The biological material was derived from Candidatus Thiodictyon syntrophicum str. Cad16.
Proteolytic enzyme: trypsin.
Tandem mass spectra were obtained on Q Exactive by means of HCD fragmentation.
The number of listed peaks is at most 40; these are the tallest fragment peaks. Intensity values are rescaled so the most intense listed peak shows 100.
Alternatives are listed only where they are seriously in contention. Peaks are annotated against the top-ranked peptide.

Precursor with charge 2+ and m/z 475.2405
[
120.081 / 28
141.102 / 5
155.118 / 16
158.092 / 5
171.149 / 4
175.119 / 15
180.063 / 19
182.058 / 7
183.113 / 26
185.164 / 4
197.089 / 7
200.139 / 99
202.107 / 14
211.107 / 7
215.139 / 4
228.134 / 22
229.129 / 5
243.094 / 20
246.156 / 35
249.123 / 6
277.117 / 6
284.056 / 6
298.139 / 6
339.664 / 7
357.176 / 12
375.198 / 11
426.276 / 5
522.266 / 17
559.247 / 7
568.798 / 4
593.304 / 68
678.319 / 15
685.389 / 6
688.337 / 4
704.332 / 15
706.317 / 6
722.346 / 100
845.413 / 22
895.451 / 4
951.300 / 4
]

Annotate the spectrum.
{"175.119": "y1", "246.156": "y2", "375.198": "y3", "522.266": "y4", "593.304": "y5", "722.346": "y6", "228.134": "b2", "357.176": "b3", "158.092": "y1-NH3", "229.129": "y2-NH3", "211.107": "b2-NH3", "200.139": "a2", "249.123": "internal FE-CO", "277.117": "internal FE", "120.081": "immonium F"}

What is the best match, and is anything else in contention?
NLEAFEAR [near certain, 99%]

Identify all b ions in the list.
b2 and b3.

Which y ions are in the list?
y1, y2, y3, y4, y5 and y6.

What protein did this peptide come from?
Large ribosomal subunit protein bL9 (rplI, A0A2K8U8I6), residues 43 to 50.

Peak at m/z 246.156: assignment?
m/z 246.156 is assigned as y2, that is, the last 2 residues (AR), charge 1+.